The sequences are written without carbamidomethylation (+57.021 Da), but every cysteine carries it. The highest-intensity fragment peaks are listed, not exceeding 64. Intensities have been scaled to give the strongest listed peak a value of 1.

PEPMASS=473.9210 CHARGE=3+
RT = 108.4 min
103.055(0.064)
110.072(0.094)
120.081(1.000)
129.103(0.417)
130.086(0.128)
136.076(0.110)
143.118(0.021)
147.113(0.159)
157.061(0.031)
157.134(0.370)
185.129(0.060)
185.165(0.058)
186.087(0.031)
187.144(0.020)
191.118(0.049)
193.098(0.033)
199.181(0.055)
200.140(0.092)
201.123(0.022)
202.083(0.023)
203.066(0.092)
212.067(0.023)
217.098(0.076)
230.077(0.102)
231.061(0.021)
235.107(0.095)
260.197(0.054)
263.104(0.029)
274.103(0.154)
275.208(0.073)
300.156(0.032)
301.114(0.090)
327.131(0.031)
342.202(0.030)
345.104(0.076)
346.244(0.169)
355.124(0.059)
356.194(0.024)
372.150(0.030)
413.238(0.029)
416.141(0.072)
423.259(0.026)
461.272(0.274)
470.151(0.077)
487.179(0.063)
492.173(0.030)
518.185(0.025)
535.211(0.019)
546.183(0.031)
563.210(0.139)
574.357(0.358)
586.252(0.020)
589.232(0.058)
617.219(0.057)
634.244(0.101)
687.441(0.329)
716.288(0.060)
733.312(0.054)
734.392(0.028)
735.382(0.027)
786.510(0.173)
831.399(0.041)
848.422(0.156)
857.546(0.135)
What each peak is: [(120.081, "imm(F)"), (129.103, "y1-18"), (574.357, "y5"), (687.441, "y6"), (461.272, "y4"), (786.510, "y7"), (346.244, "y3"), (147.113, "y1"), (563.210, "b5"), (857.546, "y8"), (130.086, "y1-17"), (230.077, "int. DN"), (634.244, "b6"), (235.107, "a2"), (200.140, "int. AK"), (203.066, "int. DD-28"), (301.114, "int. DNA"), (345.104, "int. DDN"), (275.208, "y2"), (416.141, "int. DDNA"), (716.288, "b7-17"), (617.219, "b6-17"), (733.312, "b7"), (300.156, "int. LDA"), (546.183, "b5-17"), (186.087, "int. NA"), (342.202, "int. ILD"), (372.150, "int. DNAA"), (492.173, "b4"), (413.238, "int. ILDA"), (263.104, "b2"), (356.194, "int. NAAV"), (202.083, "int. DN-28"), (231.061, "int. DD")]
Hits:
1. FDDNAAVILDAKK, 99%
Modified residues: none | Chemical formula: C63H102N16O21 | Monoisotopic mass: 1418.7405 Da | From protein: Large ribosomal subunit protein uL14 (rplN, P56039) | Organism: Helicobacter pylori | Residues the ladder does not order: F1-D2, D3-N4

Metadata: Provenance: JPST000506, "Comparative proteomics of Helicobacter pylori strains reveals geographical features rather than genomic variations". The sample: organism: Helicobacter pylori. Digestion of the proteins employed trypsin.